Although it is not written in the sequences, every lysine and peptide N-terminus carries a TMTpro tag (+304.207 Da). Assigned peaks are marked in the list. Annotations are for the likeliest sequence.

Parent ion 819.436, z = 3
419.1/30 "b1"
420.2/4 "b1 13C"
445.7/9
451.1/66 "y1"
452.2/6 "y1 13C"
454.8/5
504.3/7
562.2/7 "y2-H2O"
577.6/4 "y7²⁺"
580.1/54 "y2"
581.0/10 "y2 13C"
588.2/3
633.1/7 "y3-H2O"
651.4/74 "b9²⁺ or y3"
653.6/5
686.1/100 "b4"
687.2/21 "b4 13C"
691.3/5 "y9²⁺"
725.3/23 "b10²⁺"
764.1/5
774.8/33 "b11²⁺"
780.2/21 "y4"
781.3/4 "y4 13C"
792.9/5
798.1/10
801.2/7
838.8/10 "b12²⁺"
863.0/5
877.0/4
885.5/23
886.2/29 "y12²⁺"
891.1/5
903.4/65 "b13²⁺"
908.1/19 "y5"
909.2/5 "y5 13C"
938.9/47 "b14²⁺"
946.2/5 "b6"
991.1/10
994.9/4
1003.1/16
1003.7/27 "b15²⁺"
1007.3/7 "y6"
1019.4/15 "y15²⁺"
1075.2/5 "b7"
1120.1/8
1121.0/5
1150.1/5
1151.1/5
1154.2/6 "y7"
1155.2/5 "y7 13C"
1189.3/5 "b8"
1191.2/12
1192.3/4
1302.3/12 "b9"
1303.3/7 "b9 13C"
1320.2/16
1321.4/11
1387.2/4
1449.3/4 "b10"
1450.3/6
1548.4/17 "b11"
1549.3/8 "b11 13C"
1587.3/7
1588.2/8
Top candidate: NPGIPYENIM[Oxidation]VQEAEK
Estimated confidence: near certain
Modifications: oxidation on M10 | Chemical formula: C96[13C]14H176N22[15N]4O34S | Explained intensity: 78% | Bond coverage: 12 of 15 | Stretches of unproven order: P2-I4, P5-Y6

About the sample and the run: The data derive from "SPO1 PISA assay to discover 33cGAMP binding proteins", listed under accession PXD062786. The analysed material came from Bacillus phage SPO1. Conditions of this sample: material: phage-infected cell lysate; extract: soluble protein after heat treatment (PISA); multiplexed conditions: buffer control, 3′3′-cGAMP 200 µM, 3′3′-cGG 200 µM; heat gradient 48–58 °C. The protein sample was treated with trypsin for digestion. Setup: Orbitrap Eclipse, CID. Fragments were measured at unit resolution, so match them within 0.5 m/z.